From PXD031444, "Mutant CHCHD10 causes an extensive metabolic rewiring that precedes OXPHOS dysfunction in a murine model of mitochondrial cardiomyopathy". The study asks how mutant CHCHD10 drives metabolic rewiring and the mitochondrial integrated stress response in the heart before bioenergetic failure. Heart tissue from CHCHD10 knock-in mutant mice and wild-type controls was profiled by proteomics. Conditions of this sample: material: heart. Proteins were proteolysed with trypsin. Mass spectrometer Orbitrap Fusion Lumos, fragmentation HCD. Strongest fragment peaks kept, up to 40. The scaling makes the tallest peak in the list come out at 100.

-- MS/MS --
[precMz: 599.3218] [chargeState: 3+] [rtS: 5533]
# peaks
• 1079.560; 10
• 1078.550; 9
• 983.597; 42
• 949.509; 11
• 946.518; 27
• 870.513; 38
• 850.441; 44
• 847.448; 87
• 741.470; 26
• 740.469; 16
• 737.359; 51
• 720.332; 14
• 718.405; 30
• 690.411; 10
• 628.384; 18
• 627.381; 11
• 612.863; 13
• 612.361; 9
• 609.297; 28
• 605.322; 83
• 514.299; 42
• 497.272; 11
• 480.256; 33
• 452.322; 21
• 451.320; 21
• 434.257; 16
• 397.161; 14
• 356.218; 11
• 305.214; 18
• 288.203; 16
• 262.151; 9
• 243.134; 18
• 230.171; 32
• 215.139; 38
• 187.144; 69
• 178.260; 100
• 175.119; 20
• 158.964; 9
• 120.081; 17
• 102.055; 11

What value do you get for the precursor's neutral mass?
1794.944 Da = 3 × (m/z − 1.00728).

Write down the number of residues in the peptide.
It has 13 residues.

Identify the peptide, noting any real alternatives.
[+304.2071]-ENGLEVLQEAFSR (confidence 99%)

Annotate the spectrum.
| m/z | ion |
|---|---|
| 102.055 | imm E |
| 120.081 | imm F |
| 175.119 | y(1) |
| 215.139 | internal LE-28 |
| 243.134 | internal LE |
| 262.151 | y(2) |
| 305.214 | whole tag |
| 434.257 | b(1) |
| 480.256 | y(4) |
| 605.322 | b(3) |
| 609.297 | y(5) |
| 690.411 | a(4) |
| 718.405 | b(4) |
| 720.332 | y(6)-17 |
| 737.359 | y(6) |
| 847.448 | b(5) |
| 850.441 | y(7) |
| 946.518 | b(6) |
| 949.509 | y(8) |
| 1078.550 | y(9) |
| 1079.560 | y(9) iso1 |

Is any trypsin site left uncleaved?
No missed sites.

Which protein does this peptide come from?
DnaJ heat shock protein family (Hsp40) member C13 (Dnajc13, D4AFX7), residues 1448 to 1460.

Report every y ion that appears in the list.
y1, y2, y4, y5, y6, y7, y8 and y9.